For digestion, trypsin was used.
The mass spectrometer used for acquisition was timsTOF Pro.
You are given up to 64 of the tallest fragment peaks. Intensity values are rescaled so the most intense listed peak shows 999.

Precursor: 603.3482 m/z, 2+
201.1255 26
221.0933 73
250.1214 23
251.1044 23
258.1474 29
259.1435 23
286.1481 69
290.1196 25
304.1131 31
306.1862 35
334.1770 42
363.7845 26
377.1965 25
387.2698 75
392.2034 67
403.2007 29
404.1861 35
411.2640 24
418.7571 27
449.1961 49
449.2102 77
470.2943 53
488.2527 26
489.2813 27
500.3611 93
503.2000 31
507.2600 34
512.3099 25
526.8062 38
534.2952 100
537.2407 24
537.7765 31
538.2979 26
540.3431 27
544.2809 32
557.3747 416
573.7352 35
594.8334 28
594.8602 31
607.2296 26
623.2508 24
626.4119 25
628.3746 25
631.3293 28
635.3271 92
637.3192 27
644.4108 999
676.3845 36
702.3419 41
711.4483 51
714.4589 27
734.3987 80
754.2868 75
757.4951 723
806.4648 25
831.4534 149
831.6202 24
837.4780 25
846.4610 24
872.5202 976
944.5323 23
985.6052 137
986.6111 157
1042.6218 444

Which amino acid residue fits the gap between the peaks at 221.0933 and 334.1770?
Observed 113.0837, residue mass 113.0841, matched to leucine or isoleucine (L/I).

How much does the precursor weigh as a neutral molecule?
Neutral mass: 1204.682 Da; formula: (m/z − 1.00728) × 2.

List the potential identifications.
YGLDLSGLLVR
Certainty: 0.99

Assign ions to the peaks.
y6+ at 644.4108; y8+ at 872.5202; y7+ at 757.4951; y10+ at 1042.6218; y5+ at 557.3747; y9+ M+1 at 986.6111; y9+ at 985.6052; y4+ at 500.3611; y3+ at 387.2698; b2+ at 221.0933; b4+ at 449.1961; b3+ at 334.1770; a3+ at 306.1862; b5-H2O+ at 544.2809; internal LSG at 258.1474; precursor-NH3++ at 594.8334; y5-NH3+ at 540.3431; internal LS at 201.1255

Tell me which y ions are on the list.
y3, y4, y5, y6, y7, y8, y9 and y10.

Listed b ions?
b2, b3 and b4.